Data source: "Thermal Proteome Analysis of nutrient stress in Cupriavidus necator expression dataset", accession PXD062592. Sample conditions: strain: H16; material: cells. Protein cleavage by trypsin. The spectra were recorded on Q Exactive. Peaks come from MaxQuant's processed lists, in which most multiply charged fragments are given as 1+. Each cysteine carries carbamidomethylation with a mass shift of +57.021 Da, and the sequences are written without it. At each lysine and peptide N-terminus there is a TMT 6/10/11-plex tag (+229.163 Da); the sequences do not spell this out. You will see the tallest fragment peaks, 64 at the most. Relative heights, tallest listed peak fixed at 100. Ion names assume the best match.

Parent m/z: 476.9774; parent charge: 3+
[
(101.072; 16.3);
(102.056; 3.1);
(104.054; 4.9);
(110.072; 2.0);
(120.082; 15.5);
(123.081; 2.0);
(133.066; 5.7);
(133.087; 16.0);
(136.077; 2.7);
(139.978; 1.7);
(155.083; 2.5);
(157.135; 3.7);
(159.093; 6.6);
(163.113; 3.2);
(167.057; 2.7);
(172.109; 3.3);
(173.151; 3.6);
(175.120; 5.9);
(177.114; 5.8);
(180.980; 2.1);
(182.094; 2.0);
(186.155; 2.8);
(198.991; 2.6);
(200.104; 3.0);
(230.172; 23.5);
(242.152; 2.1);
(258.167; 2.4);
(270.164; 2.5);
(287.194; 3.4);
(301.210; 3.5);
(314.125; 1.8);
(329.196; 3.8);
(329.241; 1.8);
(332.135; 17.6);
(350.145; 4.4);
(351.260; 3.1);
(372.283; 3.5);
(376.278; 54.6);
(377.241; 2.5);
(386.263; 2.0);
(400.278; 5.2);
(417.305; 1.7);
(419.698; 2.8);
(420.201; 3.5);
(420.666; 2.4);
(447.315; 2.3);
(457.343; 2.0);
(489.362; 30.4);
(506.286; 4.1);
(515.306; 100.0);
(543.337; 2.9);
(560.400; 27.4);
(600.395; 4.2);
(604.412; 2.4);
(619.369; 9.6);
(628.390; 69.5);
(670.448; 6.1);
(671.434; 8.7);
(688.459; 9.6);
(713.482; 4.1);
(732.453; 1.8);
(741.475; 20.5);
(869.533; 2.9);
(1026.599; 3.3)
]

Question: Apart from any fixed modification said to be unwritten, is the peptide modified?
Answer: No modification to report.

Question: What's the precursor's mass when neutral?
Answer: Applying (m/z − 1.00728) × 3 yields 1427.910 Da.

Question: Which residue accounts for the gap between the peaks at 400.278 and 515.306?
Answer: The residue matching the gap of 115.028 is aspartate (D), residue mass 115.027.

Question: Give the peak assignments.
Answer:
376.278	y1 +K
489.362	y2 +I
560.400	y3 +A
688.459	y4 +Q
287.194	b1 +G
400.278	b2 +L
515.306	b3 +D
628.390	b4 +L
741.475	b5 +L
869.533	b6 +Q
670.448	y4-18
671.434	y4-17
372.283	a2
600.395	a4
713.482	a5
172.109	internal QA-28
200.104	internal QA
242.152	internal LQ
101.072	imm. Q
230.172	whole tag

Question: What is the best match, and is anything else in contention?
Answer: GLDLLQAIK, probability 0.99

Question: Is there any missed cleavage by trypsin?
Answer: Missed cleavages: none.

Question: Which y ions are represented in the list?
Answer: y1, y2, y3 and y4.

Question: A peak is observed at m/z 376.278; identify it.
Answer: The ion y1 accounts for m/z 376.278: the last residue (K), charge 1+.